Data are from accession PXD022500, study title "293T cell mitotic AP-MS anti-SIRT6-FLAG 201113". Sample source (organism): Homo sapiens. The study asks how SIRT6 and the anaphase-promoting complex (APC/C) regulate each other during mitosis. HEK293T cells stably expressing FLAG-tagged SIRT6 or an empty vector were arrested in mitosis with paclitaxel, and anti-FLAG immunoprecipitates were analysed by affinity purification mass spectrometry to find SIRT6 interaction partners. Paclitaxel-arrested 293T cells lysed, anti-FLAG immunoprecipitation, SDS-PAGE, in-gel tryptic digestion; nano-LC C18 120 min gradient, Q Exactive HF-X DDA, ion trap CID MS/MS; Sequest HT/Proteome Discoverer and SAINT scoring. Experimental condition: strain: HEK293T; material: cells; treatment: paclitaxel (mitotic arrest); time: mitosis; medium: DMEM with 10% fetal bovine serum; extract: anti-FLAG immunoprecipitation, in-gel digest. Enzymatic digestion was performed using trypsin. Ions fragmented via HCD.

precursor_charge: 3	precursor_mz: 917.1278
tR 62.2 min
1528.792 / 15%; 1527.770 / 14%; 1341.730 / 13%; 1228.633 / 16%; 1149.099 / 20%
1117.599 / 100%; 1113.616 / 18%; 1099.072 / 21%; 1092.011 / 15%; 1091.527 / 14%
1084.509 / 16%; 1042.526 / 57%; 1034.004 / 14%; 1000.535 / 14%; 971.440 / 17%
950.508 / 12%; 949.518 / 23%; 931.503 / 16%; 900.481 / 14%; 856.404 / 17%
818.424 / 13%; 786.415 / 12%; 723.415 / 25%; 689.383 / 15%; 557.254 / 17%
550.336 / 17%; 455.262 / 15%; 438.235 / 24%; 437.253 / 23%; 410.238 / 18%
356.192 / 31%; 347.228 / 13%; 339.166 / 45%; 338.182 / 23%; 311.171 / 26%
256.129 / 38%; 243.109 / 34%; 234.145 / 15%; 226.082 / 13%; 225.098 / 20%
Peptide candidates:
* QNIVLPSDEKGELDLS(+79.97)LENLDLSK	0.98
Modified residues: phosphorylation on S16; Calculated mass: 2748.3470 Da; Intensity explained: 54%; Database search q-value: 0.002
What each peak is:
* 225.098 = b2-H2O
* 226.082 = b2-NH3
* 234.145 = y2
* 243.109 = b2
* 338.182 = b3-H2O
* 339.166 = b3-NH3
* 347.228 = y3
* 356.192 = b3
* 437.253 = b4-H2O
* 438.235 = b4-NH3
* 455.262 = b4
* 550.336 = b5-H2O
* 557.254 = PSDEK internal
* 689.383 = y6
* 818.424 = y7
* 931.503 = y8
* 1000.535 = y9-H3PO4
* 1042.526 = y19-H3PO4++
* 1099.072 = y20-H3PO4++
* 1113.616 = y10-H3PO4
* 1228.633 = y11-H3PO4
* 1341.730 = y12-H3PO4